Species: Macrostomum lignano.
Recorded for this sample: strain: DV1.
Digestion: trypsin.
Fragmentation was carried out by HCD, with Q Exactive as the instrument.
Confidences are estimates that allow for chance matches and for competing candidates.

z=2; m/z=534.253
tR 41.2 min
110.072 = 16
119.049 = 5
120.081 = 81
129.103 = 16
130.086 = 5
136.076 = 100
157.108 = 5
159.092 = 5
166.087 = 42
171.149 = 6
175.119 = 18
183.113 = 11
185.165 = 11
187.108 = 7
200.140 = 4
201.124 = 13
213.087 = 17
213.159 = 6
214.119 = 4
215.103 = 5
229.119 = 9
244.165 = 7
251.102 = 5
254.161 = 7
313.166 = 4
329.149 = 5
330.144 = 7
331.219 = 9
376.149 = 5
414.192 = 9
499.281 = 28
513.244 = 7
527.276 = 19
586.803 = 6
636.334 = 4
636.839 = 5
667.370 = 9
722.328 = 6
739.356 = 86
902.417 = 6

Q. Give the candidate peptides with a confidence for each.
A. RPC[+57.0215]IPDYF
ID confidence: 0.98

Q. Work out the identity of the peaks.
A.
- imm. F, 120.081
- imm. Y, 136.076
- y1, 166.087
- PD internal, 213.087
- b2, 254.161
- y2, 329.149
- PDY internal, 376.149
- b3, 414.192
- a4, 499.281
- b4, 527.276
- b6-NH3, 722.328
- b6, 739.356
- b7, 902.417

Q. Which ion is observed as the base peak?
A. Ion: imm. Y. m/z: 136.076. Corresponds to the immonium ion of tyrosine.

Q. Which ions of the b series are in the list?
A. b2, b3, b4, b6 and b7.